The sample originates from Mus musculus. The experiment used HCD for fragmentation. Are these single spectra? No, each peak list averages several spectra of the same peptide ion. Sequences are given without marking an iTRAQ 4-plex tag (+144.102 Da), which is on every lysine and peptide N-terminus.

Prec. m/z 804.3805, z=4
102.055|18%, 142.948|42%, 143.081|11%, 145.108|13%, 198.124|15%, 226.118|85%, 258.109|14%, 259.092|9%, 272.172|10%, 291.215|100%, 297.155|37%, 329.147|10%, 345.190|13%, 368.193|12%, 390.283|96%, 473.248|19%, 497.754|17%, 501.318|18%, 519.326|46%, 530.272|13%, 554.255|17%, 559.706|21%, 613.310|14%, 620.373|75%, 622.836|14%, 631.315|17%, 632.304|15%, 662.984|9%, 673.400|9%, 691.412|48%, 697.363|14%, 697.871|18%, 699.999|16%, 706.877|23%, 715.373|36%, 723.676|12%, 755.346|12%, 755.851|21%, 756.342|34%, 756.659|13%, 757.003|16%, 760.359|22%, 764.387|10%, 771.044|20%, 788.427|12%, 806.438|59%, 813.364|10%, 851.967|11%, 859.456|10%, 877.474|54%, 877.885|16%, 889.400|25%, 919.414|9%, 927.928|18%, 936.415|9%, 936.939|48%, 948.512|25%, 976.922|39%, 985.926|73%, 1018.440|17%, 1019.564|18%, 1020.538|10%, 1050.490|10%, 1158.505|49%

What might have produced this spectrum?
AEGAGTEEEGT(+79.97)PKESEPQAAADATEVK
Chance of being right: 98%
Could also be: none

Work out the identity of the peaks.
m/z 291.215: y1
m/z 390.283: y2
m/z 226.118: internal PQ
m/z 620.373: y4
m/z 985.926: b16²⁺
m/z 806.438: y6
m/z 877.474: y7
m/z 1158.505: b11-H3PO4
m/z 936.939: b16-H3PO4²⁺
m/z 691.412: y5
m/z 519.326: y3
m/z 976.922: b16-H2O²⁺
m/z 297.155: internal PQA
m/z 715.373: internal PKESE
m/z 948.512: y8
m/z 889.400: b8
m/z 760.359: b7
m/z 473.248: b4
m/z 102.055: imm E
m/z 501.318: y3-H2O
m/z 631.315: b6
m/z 1018.440: b9
m/z 554.255: internal PQAAAD
m/z 877.885: b14²⁺
m/z 198.124: internal PQ-CO
m/z 622.836: y11²⁺
m/z 613.310: b6-H2O
m/z 258.109: internal EGA
m/z 530.272: b5
m/z 145.108: intact tag
m/z 345.190: b2
m/z 368.193: internal PQAA
m/z 788.427: y6-H2O
m/z 143.081: internal AA
m/z 859.456: y7-H2O
m/z 764.387: b13-H3PO4²⁺
m/z 813.364: b13²⁺
m/z 329.147: internal AAAD
m/z 259.092: internal EE
m/z 673.400: y5-H2O

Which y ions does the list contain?
y1, y2, y3, y4, y5, y6, y7, y8 and y11.

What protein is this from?
Brain acid soluble protein 1 (Basp1, Q91XV3), residues 26 to 52.